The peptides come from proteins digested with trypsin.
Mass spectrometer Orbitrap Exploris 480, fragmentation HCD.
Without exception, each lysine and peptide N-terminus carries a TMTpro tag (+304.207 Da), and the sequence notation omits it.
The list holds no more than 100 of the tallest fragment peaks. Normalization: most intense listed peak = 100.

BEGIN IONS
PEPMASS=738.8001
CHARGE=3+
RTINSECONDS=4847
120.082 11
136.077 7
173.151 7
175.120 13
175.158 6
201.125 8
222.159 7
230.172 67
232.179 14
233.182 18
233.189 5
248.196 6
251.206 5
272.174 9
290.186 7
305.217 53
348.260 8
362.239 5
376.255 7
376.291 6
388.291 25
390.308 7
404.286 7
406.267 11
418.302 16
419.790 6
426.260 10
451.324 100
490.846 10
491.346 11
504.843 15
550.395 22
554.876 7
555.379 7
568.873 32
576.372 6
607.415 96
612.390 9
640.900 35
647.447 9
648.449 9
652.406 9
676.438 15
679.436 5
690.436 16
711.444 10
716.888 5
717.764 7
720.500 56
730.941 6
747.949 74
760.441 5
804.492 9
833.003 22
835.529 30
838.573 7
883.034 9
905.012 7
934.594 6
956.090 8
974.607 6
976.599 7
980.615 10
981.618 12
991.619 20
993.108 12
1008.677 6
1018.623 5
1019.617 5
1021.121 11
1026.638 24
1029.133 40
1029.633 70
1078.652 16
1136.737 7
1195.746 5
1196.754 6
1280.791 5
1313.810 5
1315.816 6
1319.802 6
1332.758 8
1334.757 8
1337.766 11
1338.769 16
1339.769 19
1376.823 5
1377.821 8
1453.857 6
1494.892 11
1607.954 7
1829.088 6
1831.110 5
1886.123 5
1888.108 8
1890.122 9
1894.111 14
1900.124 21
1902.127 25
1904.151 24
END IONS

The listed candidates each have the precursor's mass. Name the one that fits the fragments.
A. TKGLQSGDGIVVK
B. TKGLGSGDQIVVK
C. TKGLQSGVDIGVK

Candidate C: TKGLQSGVDIGVK. Matched b and y ions by option: 18 for A, 10 for B and 25 for C.

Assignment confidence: confident
Assigned peaks:
* 451.324 = y1
* 607.415 = y3
* 747.949 = b9^2+
* 720.500 = y4
* 305.217 = cleaved tag
* 640.900 = b7^2+
* 568.873 = b5^2+
* 835.529 = y5
* 833.003 = b11^2+
* 550.395 = y2
* 991.619 = y7
* 690.436 = b8^2+
* 1078.652 = y8
* 504.843 = b4^2+
* 1494.892 = b9
* 406.267 = b1
* 804.492 = b10^2+
* 612.390 = b6^2+
* 1377.821 = y11 iso1
* 838.573 = b2
* 1136.737 = b5
* 419.790 = b2^2+
* 934.594 = y6
* 1008.677 = b4
* 1319.802 = y10
* 1376.823 = y11
* 1280.791 = b7